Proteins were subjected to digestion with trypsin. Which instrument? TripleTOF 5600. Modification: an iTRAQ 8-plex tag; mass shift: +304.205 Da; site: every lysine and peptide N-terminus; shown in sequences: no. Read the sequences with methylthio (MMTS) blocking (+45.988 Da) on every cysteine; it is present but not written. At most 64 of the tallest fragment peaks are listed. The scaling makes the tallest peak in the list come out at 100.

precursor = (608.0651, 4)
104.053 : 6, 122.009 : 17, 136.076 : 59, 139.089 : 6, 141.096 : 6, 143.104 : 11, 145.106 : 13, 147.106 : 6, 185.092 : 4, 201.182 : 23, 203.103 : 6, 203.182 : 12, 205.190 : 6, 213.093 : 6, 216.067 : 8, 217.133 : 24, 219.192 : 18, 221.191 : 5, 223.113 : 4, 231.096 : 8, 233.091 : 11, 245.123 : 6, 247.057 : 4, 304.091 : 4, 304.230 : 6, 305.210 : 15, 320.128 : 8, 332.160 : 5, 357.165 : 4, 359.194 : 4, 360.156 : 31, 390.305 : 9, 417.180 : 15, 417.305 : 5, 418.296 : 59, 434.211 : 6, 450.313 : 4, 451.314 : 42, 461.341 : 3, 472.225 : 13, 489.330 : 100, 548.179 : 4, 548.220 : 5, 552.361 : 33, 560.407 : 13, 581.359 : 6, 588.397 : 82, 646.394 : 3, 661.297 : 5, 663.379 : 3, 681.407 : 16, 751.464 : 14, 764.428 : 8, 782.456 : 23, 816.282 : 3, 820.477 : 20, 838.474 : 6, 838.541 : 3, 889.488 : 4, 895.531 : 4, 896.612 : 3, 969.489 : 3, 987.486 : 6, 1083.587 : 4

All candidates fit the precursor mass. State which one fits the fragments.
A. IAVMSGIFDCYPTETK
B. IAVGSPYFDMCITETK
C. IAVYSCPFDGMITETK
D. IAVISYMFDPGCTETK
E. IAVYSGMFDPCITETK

Option C, IAVYSCPFDGMITETK. Ion matches (b and y): 7 for A, 8 for B, 11 for C, 7 for D and 9 for E.

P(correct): 99%
Assignments: 451.314 = y1; 552.361 = y2; 681.407 = y3; 782.456 = y4; 895.531 = y5; 1083.587 = y7; 418.296 = b1; 489.330 = b2; 588.397 = b3; 751.464 = b4; 987.486 = b6; 764.428 = y4-H2O; 820.477 = b5-H2O; 969.489 = b6-H2O; 390.305 = a1; 461.341 = a2; 560.407 = a3; 203.103 = int(TE-CO); 231.096 = int(TE); 304.091 = int(DGM); 417.180 = int(DGMI); 661.297 = int(PFDGMI); 104.053 = imm. M; 136.076 = imm. Y; 305.210 = intact tag